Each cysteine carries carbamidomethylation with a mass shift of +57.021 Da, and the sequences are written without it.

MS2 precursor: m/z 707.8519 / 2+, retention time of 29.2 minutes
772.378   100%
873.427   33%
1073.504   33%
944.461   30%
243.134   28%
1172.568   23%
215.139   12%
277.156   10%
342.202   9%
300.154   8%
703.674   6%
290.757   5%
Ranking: {"LEVEATPGWQER": "90%"}
Protein: tRNA threonylcarbamoyladenosine biosynthesis protein TsaE (tsaE, A0A0D8FX79)
Neutral mass: 1413.689 Da
Residues the ladder does not order: L1-E2, P7-R12
Marked peaks: 772.378 y(6)+, 873.427 y(7)+, 944.461 y(8)+, 1073.504 y(9)+, 1172.568 y(10)+, 243.134 b(2)+, 342.202 b(3)+, 215.139 a(2)+, 300.154 VEA internal

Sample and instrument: Taxonomy: Ferrimicrobium acidiphilum DSM 19497. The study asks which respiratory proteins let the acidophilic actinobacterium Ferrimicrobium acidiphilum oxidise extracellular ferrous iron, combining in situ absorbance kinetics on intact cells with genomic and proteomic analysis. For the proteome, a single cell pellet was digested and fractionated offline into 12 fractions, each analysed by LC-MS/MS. Conditions of this sample: strain: DSM 19497; material: cells. Protein cleavage by trypsin. Fragmentation by HCD; spectra measured on Orbitrap Fusion.